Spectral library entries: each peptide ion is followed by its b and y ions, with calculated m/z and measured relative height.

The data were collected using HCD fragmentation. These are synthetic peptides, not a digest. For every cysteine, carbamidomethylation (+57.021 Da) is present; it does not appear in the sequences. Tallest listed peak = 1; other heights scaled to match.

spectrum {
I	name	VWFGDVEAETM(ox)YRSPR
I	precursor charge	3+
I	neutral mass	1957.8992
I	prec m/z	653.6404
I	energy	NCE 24
mass      Abund     ion
258.156   0.12      y4²⁺
286.155   0.24      b2
433.223   0.01      b3
463.729   0.01      y7²⁺
528.251   0.01      y8²⁺
563.769   0.01      y9²⁺
605.272   0.01      b5
628.290   0.05      y10²⁺
677.825   0.05      y11²⁺
735.338   0.04      y12²⁺
763.849   0.29      y13²⁺
837.383   1.00      y14²⁺
930.423   0.07      y15²⁺
}

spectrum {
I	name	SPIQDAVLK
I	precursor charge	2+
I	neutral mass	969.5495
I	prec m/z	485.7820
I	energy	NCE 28
mass      Abund     ion
147.113   0.57      y1
185.092   0.47      b2
260.197   0.23      y2
298.176   0.12      b3
393.740   0.12      y7²⁺
426.235   0.09      b4
430.302   0.12      y4
442.266   1.00      y8²⁺
541.262   0.11      b5
545.329   0.28      y5
612.299   0.12      b6
673.388   0.63      y6
711.367   0.16      b7
786.472   0.65      y7
}

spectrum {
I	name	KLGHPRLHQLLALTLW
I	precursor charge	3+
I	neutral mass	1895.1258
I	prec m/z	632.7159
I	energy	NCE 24
mass      Abund     ion
205.097   1.00      y1
242.186   0.02      b2
318.181   0.21      y2
590.857   0.02      b10²⁺
647.399   0.06      b11²⁺
682.917   0.18      b12²⁺
739.459   0.28      b13²⁺
789.983   0.55      b14²⁺
846.525   0.63      b15²⁺
}